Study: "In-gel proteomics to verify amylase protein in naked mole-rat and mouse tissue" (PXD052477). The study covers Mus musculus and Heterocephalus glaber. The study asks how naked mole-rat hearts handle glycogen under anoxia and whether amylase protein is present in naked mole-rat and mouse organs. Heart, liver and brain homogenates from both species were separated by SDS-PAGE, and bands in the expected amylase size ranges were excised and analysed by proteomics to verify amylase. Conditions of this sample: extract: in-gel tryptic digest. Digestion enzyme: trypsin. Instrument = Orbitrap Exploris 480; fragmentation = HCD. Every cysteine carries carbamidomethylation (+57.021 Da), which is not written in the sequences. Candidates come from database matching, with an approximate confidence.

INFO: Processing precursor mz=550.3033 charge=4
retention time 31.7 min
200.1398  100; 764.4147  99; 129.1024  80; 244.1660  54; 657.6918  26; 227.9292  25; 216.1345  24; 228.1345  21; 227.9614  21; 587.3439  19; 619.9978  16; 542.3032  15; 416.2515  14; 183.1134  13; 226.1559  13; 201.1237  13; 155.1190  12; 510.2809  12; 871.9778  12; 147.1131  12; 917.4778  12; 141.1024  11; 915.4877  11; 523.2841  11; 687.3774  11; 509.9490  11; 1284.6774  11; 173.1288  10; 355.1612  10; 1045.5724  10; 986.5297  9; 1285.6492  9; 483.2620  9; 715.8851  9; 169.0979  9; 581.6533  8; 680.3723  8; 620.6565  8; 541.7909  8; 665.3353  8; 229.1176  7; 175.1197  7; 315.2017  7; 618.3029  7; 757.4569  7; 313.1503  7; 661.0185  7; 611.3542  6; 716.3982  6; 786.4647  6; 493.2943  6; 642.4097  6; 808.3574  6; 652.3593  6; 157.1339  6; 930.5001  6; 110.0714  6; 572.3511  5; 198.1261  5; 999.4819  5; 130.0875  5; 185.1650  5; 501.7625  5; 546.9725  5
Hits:
1. NILDSKPAAN[+0.9840]KKCDLITAPK (confidence 0.98)
Modified residues: deamidation on N10 | Molecular formula: C95H164N26O31S | Calculated mass: 2197.1777 Da | Precursor error: +2.9 ppm | Intensity explained: 69% | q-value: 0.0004 | Observed mass: 2197.184 Da | Order not fixed by the main ion series: N1-I2, S5-K6, A9-N10, C13-I16
Assigned peaks:
200.1398  100 a2; 764.4147  99 y14(2+); 129.1024  80 y1-H2O; 244.1660  54 y2; 657.6918  26 y18(3+); 227.9292  25 unknown; 216.1345  24 int(SK); 228.1345  21 b2; 227.9614  21 unknown; 587.3439  19 y10(2+); 619.9978  16 y17(3+); 542.3032  15 unknown; 416.2515  14 y4; 183.1134  13 unknown; 226.1559  13 y2-H2O; 201.1237  13 int(LD-CO); 155.1190  12 unknown; 510.2809  12 y14(3+)+i; 871.9778  12 y16(2+); 147.1131  12 y1; 917.4778  12 y8; 141.1024  11 int(PA-CO); 915.4877  11 unknown; 523.2841  11 y9(2+); 687.3774  11 unknown; 509.9490  11 y14(3+); 1284.6774  11 unknown; 173.1288  10 unknown; 355.1612  10 int(PAAN[+0.9840]); 1045.5724  10 y9; 986.5297  9 unknown; 1285.6492  9 unknown; 483.2620  9 unknown; 715.8851  9 y13(2+); 169.0979  9 int(PA); 581.6533  8 y16(3+); 680.3723  8 y12(2+); 620.6565  8 unknown; 541.7909  8 unknown; 665.3353  8 unknown; 229.1176  7 int(LD); 175.1197  7 unknown; 315.2017  7 y3; 618.3029  7 unknown; 757.4569  7 unknown; 313.1503  7 unknown; 661.0185  7 unknown; 611.3542  6 int(PAAN[+0.9840]KK); 716.3982  6 unknown; 786.4647  6 unknown; 493.2943  6 unknown; 642.4097  6 unknown; 808.3574  6 unknown; 652.3593  6 unknown; 157.1339  6 unknown; 930.5001  6 unknown; 110.0714  6 unknown; 572.3511  5 unknown; 198.1261  5 int(SK-H2O); 999.4819  5 unknown; 130.0875  5 y1-NH3; 185.1650  5 unknown; 501.7625  5 unknown; 546.9725  5 unknown